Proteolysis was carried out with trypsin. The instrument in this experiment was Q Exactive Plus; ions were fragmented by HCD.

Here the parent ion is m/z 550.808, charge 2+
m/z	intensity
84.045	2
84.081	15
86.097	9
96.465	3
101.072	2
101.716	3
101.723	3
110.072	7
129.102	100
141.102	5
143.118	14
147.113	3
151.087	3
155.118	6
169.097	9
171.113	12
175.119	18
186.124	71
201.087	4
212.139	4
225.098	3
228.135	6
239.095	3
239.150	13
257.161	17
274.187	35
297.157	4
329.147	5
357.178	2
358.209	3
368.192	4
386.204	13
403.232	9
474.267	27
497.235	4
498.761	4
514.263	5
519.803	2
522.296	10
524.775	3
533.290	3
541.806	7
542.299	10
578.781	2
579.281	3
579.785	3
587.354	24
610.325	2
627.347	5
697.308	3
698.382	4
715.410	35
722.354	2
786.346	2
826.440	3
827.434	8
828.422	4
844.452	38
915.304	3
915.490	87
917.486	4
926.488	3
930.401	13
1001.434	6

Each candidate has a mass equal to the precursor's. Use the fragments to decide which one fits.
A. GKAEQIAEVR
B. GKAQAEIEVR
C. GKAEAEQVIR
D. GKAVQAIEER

(A)
Matched b and y ions by option: 18 for A, 11 for B, 10 for C and 7 for D.

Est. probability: 99%
Assignments:
imm E-H2O	84.05
imm K-NH3	84.08
imm L/I	86.10
imm Q	101.07
b2-NH3	169.10
y1	175.12
b2	186.12
internal AE	201.09
b3-H2O	239.15
b3	257.16
y2	274.19
internal AEQ	329.15
y6²⁺	358.21
b4-H2O	368.19
b4	386.20
y3	403.23
y4	474.27
b5-NH3	497.24
b5	514.26
y9²⁺	522.30
parent-H2O²⁺	541.81
parent-NH3²⁺	542.30
y5	587.35
b6-NH3	610.33
b6	627.35
b7	698.38
y6	715.41
y7-H2O	826.44
b8	827.43
y7	844.45
y8	915.49
b9	926.49